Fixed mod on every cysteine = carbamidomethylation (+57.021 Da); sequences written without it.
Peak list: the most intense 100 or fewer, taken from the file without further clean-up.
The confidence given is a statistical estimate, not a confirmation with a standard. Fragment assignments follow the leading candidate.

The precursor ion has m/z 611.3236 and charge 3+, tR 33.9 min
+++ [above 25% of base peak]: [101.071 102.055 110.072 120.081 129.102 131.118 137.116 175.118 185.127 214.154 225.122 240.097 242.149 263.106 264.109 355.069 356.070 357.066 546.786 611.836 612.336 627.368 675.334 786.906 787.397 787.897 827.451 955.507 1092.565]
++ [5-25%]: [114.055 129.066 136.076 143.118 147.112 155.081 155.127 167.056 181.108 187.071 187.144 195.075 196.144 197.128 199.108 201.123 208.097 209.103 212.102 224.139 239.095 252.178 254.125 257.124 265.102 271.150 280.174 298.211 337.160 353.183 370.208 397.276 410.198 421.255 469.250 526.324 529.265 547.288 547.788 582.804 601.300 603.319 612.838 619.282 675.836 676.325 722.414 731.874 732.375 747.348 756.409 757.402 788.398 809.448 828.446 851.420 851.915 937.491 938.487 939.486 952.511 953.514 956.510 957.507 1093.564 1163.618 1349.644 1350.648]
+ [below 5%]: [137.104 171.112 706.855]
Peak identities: 185.127: y1, 298.211: y2, 397.276: y3, 526.324: y4, 627.368: y5, 756.409: y6, 827.451: y7, 955.507: y8, 1092.565: y9, 546.786: y9^2+, 1163.618: y10, 1349.644: y12, 675.334: y12^2+, 731.874: y13^2+, 242.149: b2, 370.208: b3, 809.448: y7-H2O, 937.491: y8-H2O, 469.250: y8-H2O^2+, 786.906: y14-H2O^2+, 787.397: y14-NH3^2+, 851.420: y15-NH3^2+, 224.139: b2-H2O, 225.122: b2-NH3, 353.183: b3-NH3, 214.154: a2, 143.118: internal-LG-CO, 171.112: internal-LG, 181.108: internal-AH-CO, 187.071: internal-GE, 209.103: internal-AH, 257.124: internal-QQ, 337.160: internal-AHQ, 101.071: Q immonium, 102.055: E immonium, 110.072: H immonium, 547.288: y9^2+ M+1, 547.788: y9^2+ M+2, 675.836: y12^2+ M+1, 732.375: y13^2+ M+1, 787.897: y14-NH3^2+ M+1, 788.398: y14-NH3^2+ M+2, 851.915: y15-NH3^2+ M+1, 938.487: y8-H2O M+1, 939.486: y8-H2O M+2, 956.510: y8 M+1, 957.507: y8 M+2, 1093.564: y9 M+1, 1350.648: y12 M+1
ID: LQQLGEAHQAETEVLR[Label:13C(6)15N(4)]
Certainty: high
Other contenders: none found
Modifications: a heavy SILAC label on R16
Elemental formula: C71[13C]6H128N20[15N]4O27
Theoretical neutral mass: 1830.9463 Da
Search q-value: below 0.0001
Protein match: Nuclear mitotic apparatus protein 1 (NUMA1, Q14980)
Location: 771-786
Measured neutral mass: 1830.949 Da
Residues the ladder does not order: L1-Q2, G5-E6

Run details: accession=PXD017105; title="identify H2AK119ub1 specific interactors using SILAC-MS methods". The sample was prepared from Homo sapiens. The sample: strain: HEK293T; material: nuclear extract pull-down; extract: mononucleosome pull-down, in-gel digest; bait: H2AK119ub1 mononucleosome and unmodified H2A mononucleosome mixed. The digesting enzyme was trypsin. Fragmentation by HCD; spectra measured on Q Exactive.